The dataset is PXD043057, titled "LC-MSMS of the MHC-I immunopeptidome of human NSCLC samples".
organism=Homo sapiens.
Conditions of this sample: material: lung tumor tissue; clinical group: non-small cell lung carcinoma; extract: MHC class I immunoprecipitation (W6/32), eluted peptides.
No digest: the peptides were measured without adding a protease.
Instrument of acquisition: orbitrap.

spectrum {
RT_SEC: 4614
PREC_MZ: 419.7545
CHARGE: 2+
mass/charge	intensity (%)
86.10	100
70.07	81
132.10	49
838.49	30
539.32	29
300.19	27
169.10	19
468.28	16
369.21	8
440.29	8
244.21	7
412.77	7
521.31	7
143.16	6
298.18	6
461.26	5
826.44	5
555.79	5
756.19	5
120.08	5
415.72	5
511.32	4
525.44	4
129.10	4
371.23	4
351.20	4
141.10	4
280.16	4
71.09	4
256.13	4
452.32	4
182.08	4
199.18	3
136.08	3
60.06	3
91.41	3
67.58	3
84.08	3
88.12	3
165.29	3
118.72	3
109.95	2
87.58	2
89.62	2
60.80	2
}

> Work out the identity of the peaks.
70.07 immonium P; 86.10 immonium L/I; 132.10 y1; 141.10 a2; 169.10 b2; 256.13 b3; 280.16 int PSL-H2O; 298.18 int PSL; 300.19 y3; 351.20 b4-H2O; 369.21 b4; 371.23 y4; 440.29 a5; 468.28 b5; 511.32 a6; 521.31 b6-H2O; 539.32 b6

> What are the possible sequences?
APSLVAPAL
Reliability: almost certain, 99%